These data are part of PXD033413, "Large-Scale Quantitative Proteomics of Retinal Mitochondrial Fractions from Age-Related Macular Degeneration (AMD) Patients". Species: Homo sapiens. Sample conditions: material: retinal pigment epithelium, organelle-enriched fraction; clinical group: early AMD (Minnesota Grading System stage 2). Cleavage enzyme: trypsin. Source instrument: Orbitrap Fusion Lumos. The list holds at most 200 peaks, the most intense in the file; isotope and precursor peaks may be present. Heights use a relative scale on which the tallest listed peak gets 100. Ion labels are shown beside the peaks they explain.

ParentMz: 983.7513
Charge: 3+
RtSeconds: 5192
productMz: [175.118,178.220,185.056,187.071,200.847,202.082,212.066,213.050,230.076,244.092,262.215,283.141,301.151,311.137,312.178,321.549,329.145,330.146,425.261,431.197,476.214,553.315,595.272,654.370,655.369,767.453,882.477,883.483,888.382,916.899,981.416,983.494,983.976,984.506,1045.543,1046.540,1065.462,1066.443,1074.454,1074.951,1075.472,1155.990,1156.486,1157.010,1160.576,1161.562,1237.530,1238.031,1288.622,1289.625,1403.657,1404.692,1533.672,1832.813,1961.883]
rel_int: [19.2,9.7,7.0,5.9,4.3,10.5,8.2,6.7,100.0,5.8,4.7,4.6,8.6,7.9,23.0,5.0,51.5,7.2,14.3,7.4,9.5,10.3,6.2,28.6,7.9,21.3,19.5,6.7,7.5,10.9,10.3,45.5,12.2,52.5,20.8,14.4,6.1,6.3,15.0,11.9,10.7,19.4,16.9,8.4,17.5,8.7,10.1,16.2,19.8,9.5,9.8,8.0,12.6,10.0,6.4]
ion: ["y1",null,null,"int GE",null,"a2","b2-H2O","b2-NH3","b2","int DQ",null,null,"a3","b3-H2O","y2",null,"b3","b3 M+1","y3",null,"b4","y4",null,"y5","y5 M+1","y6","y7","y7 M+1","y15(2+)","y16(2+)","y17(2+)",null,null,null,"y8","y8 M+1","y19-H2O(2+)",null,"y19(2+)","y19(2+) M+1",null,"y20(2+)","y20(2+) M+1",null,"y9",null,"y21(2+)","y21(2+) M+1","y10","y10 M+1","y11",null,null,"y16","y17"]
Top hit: DNVFYYGEEGGGEEDQDYDITQLHR - secure, 99%
Modifications: none
Calculated mass: 2948.2373 Da
Precursor error: -1.8 ppm
Intensity explained: 74%
Backbone bonds with an ion: 19 of 24
Taxon: Homo sapiens
Observed mass: 2948.232 Da